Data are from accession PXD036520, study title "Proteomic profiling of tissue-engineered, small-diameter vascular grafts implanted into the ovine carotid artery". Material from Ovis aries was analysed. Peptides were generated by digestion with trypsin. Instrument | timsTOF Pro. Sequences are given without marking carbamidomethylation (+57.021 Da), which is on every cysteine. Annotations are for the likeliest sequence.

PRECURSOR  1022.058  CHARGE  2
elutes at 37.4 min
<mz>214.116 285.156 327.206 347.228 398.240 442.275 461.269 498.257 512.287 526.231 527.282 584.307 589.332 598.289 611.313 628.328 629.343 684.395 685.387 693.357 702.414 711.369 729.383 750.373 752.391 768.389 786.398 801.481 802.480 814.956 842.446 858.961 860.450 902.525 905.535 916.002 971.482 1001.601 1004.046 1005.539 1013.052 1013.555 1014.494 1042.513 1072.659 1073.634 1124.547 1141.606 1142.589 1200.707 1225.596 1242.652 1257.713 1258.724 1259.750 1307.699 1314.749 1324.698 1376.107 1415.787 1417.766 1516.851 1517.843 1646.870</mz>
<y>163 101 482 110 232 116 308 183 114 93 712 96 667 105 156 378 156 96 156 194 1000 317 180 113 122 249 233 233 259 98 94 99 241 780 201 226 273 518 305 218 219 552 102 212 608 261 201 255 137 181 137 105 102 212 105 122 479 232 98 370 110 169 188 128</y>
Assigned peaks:
- b2, 214.116
- b3, 327.206
- y3, 347.228
- b4, 398.240
- y4, 461.269
- b5, 527.282
- y5, 589.332
- b6-NH3, 611.313
- b6, 628.328
- y6-H2O, 684.395
- y6-NH3, 685.387
- y6, 702.414
- b7-H2O, 711.369
- b7, 729.383
- b8-H2O, 768.389
- b8, 786.398
- y7, 801.481
- y17++, 858.961
- y8, 902.525
- b10, 971.482
- y9, 1001.601
- parent-H2O++, 1013.052
- parent-NH3++, 1013.555
- b11, 1042.513
- b12-NH3, 1124.547
- b12, 1141.606
- y11, 1200.707
- b13-NH3, 1225.596
- b13, 1242.652
- y12, 1257.713
- y13, 1314.749
- b14-NH3, 1324.698
- y14, 1415.787
- y15, 1516.851
- y15 isotope, 1517.843
Possible identities:
- NVIAETTGGQAVTVLQNTVK (confident, 99%)
Modified residues: none; Formula: C87H151N25O31; Intensity explained: 69%; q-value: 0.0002; Protein's organism: Ovis aries; Measured neutral mass: 2042.101 Da; Residues the ladder does not order: N1-V2, T18-K20